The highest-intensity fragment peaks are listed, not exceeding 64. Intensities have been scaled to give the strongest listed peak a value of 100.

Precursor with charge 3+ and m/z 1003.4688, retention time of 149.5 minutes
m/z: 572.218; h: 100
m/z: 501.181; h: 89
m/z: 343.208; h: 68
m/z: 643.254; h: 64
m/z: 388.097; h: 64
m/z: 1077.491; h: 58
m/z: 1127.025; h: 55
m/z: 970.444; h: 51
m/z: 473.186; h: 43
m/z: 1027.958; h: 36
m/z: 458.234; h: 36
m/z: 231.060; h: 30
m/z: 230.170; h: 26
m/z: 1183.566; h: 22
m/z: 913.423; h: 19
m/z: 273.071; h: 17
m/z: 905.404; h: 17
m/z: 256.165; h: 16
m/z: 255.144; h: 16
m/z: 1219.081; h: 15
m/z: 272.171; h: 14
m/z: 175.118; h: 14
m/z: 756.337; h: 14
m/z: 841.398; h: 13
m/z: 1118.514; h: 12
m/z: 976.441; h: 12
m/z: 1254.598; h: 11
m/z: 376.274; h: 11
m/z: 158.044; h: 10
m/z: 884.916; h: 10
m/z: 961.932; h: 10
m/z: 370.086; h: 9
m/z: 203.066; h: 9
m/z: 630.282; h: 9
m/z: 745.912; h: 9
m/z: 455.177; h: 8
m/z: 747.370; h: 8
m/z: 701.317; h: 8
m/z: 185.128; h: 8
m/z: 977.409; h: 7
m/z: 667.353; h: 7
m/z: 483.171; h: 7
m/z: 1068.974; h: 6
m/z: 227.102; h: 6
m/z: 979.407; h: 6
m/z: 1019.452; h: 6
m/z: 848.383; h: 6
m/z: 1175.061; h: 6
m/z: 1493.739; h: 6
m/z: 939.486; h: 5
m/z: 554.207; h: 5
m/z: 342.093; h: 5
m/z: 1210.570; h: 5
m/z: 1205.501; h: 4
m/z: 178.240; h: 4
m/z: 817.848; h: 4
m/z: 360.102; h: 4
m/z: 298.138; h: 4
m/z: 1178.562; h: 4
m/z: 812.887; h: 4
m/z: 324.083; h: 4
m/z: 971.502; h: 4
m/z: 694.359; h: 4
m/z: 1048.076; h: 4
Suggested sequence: [Acetyl]-DDDIAALVVDNGSGMC[Carbamidomethyl]K[TMT6plex]AGFAGDDAPR (near certain, 99%)
Calculated monoisotopic mass: 3007.3854 Da
Protein match: Actin, cytoplasmic 1 (ACTB, A0ABI7WIJ4)
Protein positions: 2-28
Observed mass: 3007.385 Da
Residues the ladder does not order: G22-D23
Peak labels:
m/z: 572.218; h: 100; assignment: b5
m/z: 501.181; h: 89; assignment: b4
m/z: 343.208; h: 68; assignment: y3
m/z: 643.254; h: 64; assignment: b6
m/z: 388.097; h: 64; assignment: b3
m/z: 1077.491; h: 58; assignment: y19^2
m/z: 1127.025; h: 55; assignment: y20^2
m/z: 970.444; h: 51; assignment: y17^2
m/z: 473.186; h: 43; assignment: a4
m/z: 1027.958; h: 36; assignment: y18^2
m/z: 458.234; h: 36; assignment: y4
m/z: 231.060; h: 30; assignment: internal-DD
m/z: 230.170; h: 26; assignment: tag ion
m/z: 1183.566; h: 22; assignment: ?
m/z: 913.423; h: 19; assignment: y16^2
m/z: 273.071; h: 17; assignment: b2
m/z: 905.404; h: 17; assignment: y9
m/z: 256.165; h: 16; assignment: internal-IAA
m/z: 255.144; h: 16; assignment: y2-NH3
m/z: 1219.081; h: 15; assignment: y22^2
m/z: 272.171; h: 14; assignment: y2
m/z: 175.118; h: 14; assignment: y1
m/z: 756.337; h: 14; assignment: b7
m/z: 841.398; h: 13; assignment: y14^2
m/z: 1118.514; h: 12; assignment: y20-NH3^2
m/z: 976.441; h: 12; assignment: y10
m/z: 1254.598; h: 11; assignment: y23^2
m/z: 376.274; h: 11; assignment: ?
m/z: 158.044; h: 10; assignment: b1
m/z: 884.916; h: 10; assignment: y15^2
m/z: 961.932; h: 10; assignment: y17-NH3^2
m/z: 370.086; h: 9; assignment: b3-H2O
m/z: 203.066; h: 9; assignment: internal-DD-CO
m/z: 630.282; h: 9; assignment: y6
m/z: 745.912; h: 9; assignment: ?
m/z: 455.177; h: 8; assignment: ?
m/z: 747.370; h: 8; assignment: y12^2
m/z: 701.317; h: 8; assignment: y7
m/z: 185.128; h: 8; assignment: internal-IA
m/z: 977.409; h: 7; assignment: ?
m/z: 667.353; h: 7; assignment: y11^2
m/z: 483.171; h: 7; assignment: b4-H2O
m/z: 1068.974; h: 6; assignment: y19-NH3^2
m/z: 227.102; h: 6; assignment: ?
m/z: 979.407; h: 6; assignment: ?
m/z: 1019.452; h: 6; assignment: y18-NH3^2
m/z: 848.383; h: 6; assignment: y8
m/z: 1175.061; h: 6; assignment: y21-NH3^2
m/z: 1493.739; h: 6; assignment: y12
m/z: 939.486; h: 5; assignment: ?
m/z: 554.207; h: 5; assignment: b5-H2O
m/z: 342.093; h: 5; assignment: ?
m/z: 1210.570; h: 5; assignment: y22-NH3^2
m/z: 1205.501; h: 4; assignment: ?
m/z: 178.240; h: 4; assignment: ?
m/z: 817.848; h: 4; assignment: ?
m/z: 360.102; h: 4; assignment: a3
m/z: 298.138; h: 4; assignment: ?
m/z: 1178.562; h: 4; assignment: ?
m/z: 812.887; h: 4; assignment: y13^2
m/z: 324.083; h: 4; assignment: ?
m/z: 971.502; h: 4; assignment: ?
m/z: 694.359; h: 4; assignment: ?
m/z: 1048.076; h: 4; assignment: ?

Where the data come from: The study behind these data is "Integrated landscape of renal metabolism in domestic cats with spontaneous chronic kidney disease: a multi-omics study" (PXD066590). The sample under study is from Felis catus. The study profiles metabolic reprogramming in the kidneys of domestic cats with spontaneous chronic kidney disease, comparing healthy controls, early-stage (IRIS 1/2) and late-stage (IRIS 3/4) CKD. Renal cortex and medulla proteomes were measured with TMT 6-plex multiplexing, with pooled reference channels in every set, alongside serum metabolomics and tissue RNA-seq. Recorded for this sample: material: kidney cortex. enzyme=trypsin. Recorded on Orbitrap Fusion Lumos.